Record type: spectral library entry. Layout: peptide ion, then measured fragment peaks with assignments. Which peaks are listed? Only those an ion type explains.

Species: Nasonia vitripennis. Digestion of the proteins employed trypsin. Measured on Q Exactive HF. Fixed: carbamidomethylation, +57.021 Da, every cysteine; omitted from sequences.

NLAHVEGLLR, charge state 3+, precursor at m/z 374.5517
84.045 7 <Imm-E-H2O>
86.097 100 <Imm-L/I>
87.056 14 <a1>
102.055 13 <Imm-E>
110.072 16 <Imm-H>
158.092 3 <y1-NH3>
175.119 22 <y1>
181.109 6 <int(AH-CO)>
199.181 3 <int(LL-CO)>
200.139 37 <a2>
201.124 8 <int(VE-CO)>
209.104 24 <int(AH)>
209.138 4 <int(HV-CO)>
211.108 3 <b2-NH3>
227.176 2 <int(LL)>
228.134 6 <b2>
229.118 2 <int(VE)>
237.135 5 <int(HV)>
271.178 4 <a3>
288.203 35 <y2>
308.173 6 <int(AHV)>
322.186 3 <int(LAH)>
401.289 4 <y3>
412.242 18 <y7^2>
419.202 4 <b4-NH3>
438.757 3 <y8-H2O^2>
447.761 19 <y8^2>
458.309 29 <y4>
569.340 6 <y5-H2O>
587.352 19 <y5>
686.420 26 <y6>
Confidence in the match: 99%

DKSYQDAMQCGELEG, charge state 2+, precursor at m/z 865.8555
133.043 9 <Imm-C(cam)>
136.076 31 <Imm-Y>
187.071 100 <y2-H2O>
205.082 12 <y2>
226.119 26 <b2-H2O>
244.130 12 <b2>
300.155 30 <y3-H2O>
313.148 11 <b3-H2O>
318.166 35 <y3>
347.101 56 <int(CGE)>
420.134 11 <int(MQC)>
460.183 13 <int(CGEL)>
534.227 13 <b9^2>
622.282 12 <b5>
737.303 13 <b6>
808.341 26 <b7>
939.384 34 <b8>
1049.450 10 <b9-H2O>
1067.443 39 <b9>
1227.488 10 <b10>
1396.500 12 <b12-NH3>
1413.532 64 <b12>
Confidence in the match: 99%

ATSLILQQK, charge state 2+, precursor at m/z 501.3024
74.061 10 <Imm-T>
84.045 11 <Imm-Q-NH3>
84.081 27 <Imm-K-NH3>
86.097 100 <Imm-L/I>
101.071 10 <Imm-Q>
129.102 67 <y1-H2O>
130.086 14 <y1-NH3>
145.097 83 <a2>
147.113 23 <y1>
155.081 25 <b2-H2O>
161.092 7 <int(TS-CO)>
171.077 3 <int(TS-H2O)>
173.092 64 <b2>
173.128 45 <int(SL-CO)>
183.112 6 <int(SL-H2O)>
189.086 8 <int(TS)>
199.179 13 <int(LI-CO)>
201.123 29 <int(SL)>
227.175 11 <int(LI)>
242.113 55 <b3-H2O>
242.149 11 <int(LQ)>
257.160 22 <y2-H2O>
258.143 18 <y2-NH3>
260.123 9 <b3>
275.171 25 <y2>
296.196 9 <int(SLI-H2O)>
314.207 18 <int(SLI)>
315.203 6 <y5^2>
345.213 9 <a4>
355.194 22 <b4-H2O>
370.208 7 <int(LQQ)>
373.207 12 <b4>
385.218 22 <y3-H2O>
386.202 23 <y3-NH3>
403.229 21 <y3>
406.257 8 <y7-H2O^2>
483.295 3 <int(ILQQ)>
486.293 3 <b5>
499.289 7 <y4-NH3>
516.313 95 <y4>
612.373 9 <y5-NH3>
629.396 85 <y5>
742.484 25 <y6>
812.483 4 <y7-NH3>
829.511 59 <y7>
Confidence in the match: 99%

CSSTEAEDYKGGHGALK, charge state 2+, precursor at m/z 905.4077
129.102 11 <y1-H2O>
133.043 11 <a1>
147.112 17 <y1>
220.074 23 <a2>
248.070 50 <b2>
260.194 10 <y2>
317.089 26 <b3-H2O>
331.230 9 <y3>
335.099 26 <b3>
388.253 34 <y4>
418.139 37 <b4-H2O>
436.147 8 <b4>
525.314 10 <y5>
547.181 21 <b5-H2O>
565.189 18 <b5>
582.326 9 <y6>
618.215 6 <b6-H2O>
623.319 9 <y12^2>
636.225 8 <b6>
639.355 78 <y7>
738.351 10 <y14^2>
767.450 35 <y8>
772.862 7 <y15-H2O^2>
775.800 8 <b15^2>
781.870 32 <y15^2>
825.388 11 <y16^2>
832.355 17 <b16^2>
880.297 24 <b8>
896.402 69 <precursor-H2O^2>
896.899 100 <precursor-NH3^2>
930.518 61 <y9>
1045.540 55 <y10>
1156.587 17 <y11-H2O>
1174.588 66 <y11>
1245.621 78 <y12>
1374.658 41 <y13>
1422.552 11 <b13>
1475.713 10 <y14>
1550.617 9 <b15>
1562.732 17 <y15>
Confidence in the match: 99%

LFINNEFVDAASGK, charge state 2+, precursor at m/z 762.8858
120.081 100 <Imm-F>
129.102 83 <y1-H2O>
130.086 21 <y1-NH3>
147.112 47 <y1>
233.164 73 <a2>
261.159 78 <b2>
291.166 20 <y3>
362.201 9 <y4>
375.201 10 <int(FIN)>
433.241 23 <y5>
548.267 27 <y6>
647.337 24 <y7>
754.367 9 <precursor-NH3^2>
794.403 37 <y8>
923.447 17 <y9>
1037.483 20 <y10>
1151.536 30 <y11>
1216.598 14 <b11-H2O>
1264.619 11 <y12>
1265.613 16 <y12 13C>
Confidence in the match: 99%